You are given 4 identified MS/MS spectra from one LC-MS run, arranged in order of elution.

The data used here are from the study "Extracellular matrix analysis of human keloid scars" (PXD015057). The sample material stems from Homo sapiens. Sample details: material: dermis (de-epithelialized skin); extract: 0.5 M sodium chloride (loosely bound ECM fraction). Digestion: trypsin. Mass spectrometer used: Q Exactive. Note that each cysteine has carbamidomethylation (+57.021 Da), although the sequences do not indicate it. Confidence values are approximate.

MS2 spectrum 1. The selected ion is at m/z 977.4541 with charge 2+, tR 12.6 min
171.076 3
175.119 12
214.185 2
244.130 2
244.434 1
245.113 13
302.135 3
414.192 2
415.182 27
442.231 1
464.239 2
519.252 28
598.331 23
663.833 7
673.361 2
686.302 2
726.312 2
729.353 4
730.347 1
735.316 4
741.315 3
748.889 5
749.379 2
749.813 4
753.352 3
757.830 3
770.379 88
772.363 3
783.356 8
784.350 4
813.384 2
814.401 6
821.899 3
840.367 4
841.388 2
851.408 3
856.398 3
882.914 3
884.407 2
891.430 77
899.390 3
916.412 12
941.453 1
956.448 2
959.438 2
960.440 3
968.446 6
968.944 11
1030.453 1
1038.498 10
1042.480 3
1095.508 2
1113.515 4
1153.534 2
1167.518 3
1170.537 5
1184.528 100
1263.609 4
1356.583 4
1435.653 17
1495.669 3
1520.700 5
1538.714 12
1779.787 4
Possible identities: {"GDVGIRGDPGNPGQDSQER": 0.98}
Precursor mass error: +0.0 ppm | Taxon: Homo sapiens | Neutral mass: 1952.894 Da | Order taken from the database: G1-D2, V3-G4, G7-D8, P9-G10, P12-D15, S16-E18
Annotated peaks: 1184.528 [y11] | 770.379 [b8] | 891.430 [y17 2+] | 519.252 [y4] | 598.331 [b6] | 1435.653 [b15] | 175.119 [y1] | 916.412 [y8] | 968.944 [p-NH3 2+] | 1038.498 [b11] | 968.446 [p-H2O 2+] | 1356.583 [y13] | 1779.787 [b18] | 753.352 [b8-NH3] | 899.390 [y8-NH3] | 882.914 [y17-NH3 2+] | 813.384 [y15 2+] | 244.130 [a3] | 442.231 [b5] | 1030.453 [y9]

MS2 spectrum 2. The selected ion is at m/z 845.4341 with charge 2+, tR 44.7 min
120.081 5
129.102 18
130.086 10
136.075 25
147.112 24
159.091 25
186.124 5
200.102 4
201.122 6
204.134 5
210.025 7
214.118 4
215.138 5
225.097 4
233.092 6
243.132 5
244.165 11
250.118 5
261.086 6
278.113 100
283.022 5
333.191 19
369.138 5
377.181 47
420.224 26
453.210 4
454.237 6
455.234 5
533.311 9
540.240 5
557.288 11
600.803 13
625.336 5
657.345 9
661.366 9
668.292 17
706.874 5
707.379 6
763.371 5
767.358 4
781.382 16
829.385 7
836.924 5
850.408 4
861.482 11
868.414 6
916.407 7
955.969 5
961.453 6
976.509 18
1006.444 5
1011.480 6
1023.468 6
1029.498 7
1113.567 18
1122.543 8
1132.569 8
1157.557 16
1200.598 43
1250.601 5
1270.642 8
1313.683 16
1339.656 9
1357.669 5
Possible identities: {"YNVISHDSIQISWK": 0.99}
Precursor mass error: +0.8 ppm | Taxon: Homo sapiens | Neutral mass: 1688.854 Da | Order taken from the database: Y1-N2
Annotated peaks: 278.113 [b2] | 377.181 [b3] | 1200.598 [y10] | 420.224 [y3] | 136.075 [immonium Y] | 159.091 [immonium W] | 147.112 [y1] | 333.191 [y2] | 976.509 [y8] | 1113.567 [y9] | 129.102 [y1-H2O] | 1313.683 [y11] | 1157.557 [b10] | 600.803 [y10 2+] | 861.482 [y7] | 557.288 [y9 2+] | 130.086 [y1-NH3] | 657.345 [y11 2+] | 533.311 [y4] | 661.366 [y5] | 1339.656 [b12-H2O] | 1270.642 [b11] | 916.407 [b8] | 1029.498 [b9] | 829.385 [b7] | 707.379 [y12 2+ M+1] | 1011.480 [b9-H2O] | 261.086 [b2-NH3] | 201.122 [int(IS)] | 706.874 [y12 2+] | 1357.669 [b12] | 763.371 [b13-H2O 2+] | 250.118 [a2] | 186.124 [int(NV-CO)] | 836.924 [p-NH3 2+] | 453.210 [int(ISHD)] | 214.118 [int(NV)] | 225.097 [int(SH)]

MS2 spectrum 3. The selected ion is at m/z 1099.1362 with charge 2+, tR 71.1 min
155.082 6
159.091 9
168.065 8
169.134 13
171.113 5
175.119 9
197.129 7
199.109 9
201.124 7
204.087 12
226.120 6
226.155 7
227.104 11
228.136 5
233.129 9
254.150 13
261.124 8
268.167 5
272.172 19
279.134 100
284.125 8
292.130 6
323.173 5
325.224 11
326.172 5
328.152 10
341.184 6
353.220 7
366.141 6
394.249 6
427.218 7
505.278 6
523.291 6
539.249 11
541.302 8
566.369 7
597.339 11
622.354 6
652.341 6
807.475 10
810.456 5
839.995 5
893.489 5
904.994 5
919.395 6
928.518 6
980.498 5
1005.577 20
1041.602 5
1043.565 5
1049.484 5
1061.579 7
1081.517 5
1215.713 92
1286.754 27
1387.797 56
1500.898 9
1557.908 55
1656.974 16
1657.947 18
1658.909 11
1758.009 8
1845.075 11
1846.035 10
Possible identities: {"VGPVSTVGITAPLPTPLPVEPR": 0.99}
Precursor mass error: +2.7 ppm | Taxon: Homo sapiens | Neutral mass: 2196.258 Da | Order taken from the database: V1-P3, P12-L13, P14-T15, P16-L17, P18-E20
Annotated peaks: 1215.713 [y11] | 1387.797 [y13] | 1557.908 [y15] | 1286.754 [y12] | 1005.577 [y9] | 272.172 [y2] | 1656.974 [y16] | 169.134 [int(PV-CO)] | 254.150 [b3] | 597.339 [y5] | 1845.075 [y18] | 227.104 [int(EP)] | 325.224 [a4] | 807.475 [y7] | 175.119 [y1] | 1500.898 [y14] | 199.109 [int(PT)] | 1758.009 [y17] | 541.302 [b6] | 226.155 [a3] | 201.124 [int(TV)] | 197.129 [int(PV)] | 353.220 [b4] | 523.291 [b6-H2O] | 155.082 [int(GP)] | 622.354 [b7-H2O] | 341.184 [int(GPVS)] | 326.172 [int(PVE)] | 171.113 [int(GI)]

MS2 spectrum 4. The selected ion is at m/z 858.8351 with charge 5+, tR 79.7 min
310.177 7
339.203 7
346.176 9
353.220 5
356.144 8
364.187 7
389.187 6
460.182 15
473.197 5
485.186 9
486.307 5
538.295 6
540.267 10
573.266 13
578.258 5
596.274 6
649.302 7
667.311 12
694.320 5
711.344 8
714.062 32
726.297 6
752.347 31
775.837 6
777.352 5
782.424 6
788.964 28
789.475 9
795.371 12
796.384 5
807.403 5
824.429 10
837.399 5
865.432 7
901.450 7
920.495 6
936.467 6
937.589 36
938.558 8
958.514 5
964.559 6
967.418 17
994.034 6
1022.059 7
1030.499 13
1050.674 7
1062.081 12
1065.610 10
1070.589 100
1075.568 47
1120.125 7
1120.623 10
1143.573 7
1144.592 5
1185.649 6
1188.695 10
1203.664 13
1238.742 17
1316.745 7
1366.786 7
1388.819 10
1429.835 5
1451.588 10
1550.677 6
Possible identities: {"VTYMTAQGDPEEEVIGTVMVPGSQNNLLLKPLLPDTEYK": 0.99}
Precursor mass error: -2.2 ppm | Taxon: Homo sapiens | Neutral mass: 4289.139 Da | Order taken from the database: V1-Y3, M4-T5, G8-D9, P10-E13, I15-V18, G22-L27, P31-L32, P34-D35, T36-E37, Y38-K39
Annotated peaks: 1070.589 [y19 2+] | 1075.568 [y9] | 714.062 [y19 3+] | 752.347 [y6] | 967.418 [b9] | 1203.664 [y10] | 795.371 [b7] | 667.311 [b6] | 1062.081 [y19-NH3 2+] | 1120.623 [y20 2+ M+1] | 540.267 [y4] | 1451.588 [b13] | 485.186 [int(PEEE)] | 346.176 [b3-H2O] | 356.144 [int(PEE)] | 1316.745 [y11] | 649.302 [b6-H2O] | 865.432 [y7] | 1022.059 [y18 2+] | 310.177 [y2] | 364.187 [b3] | 1120.125 [y20 2+] | 596.274 [b5] | 1550.677 [b14] | 389.187 [int(GTVM)] | 1185.649 [y21 2+] | 538.295 [y9 2+] | 578.258 [b5-H2O] | 1429.835 [y12] | 777.352 [b7-H2O]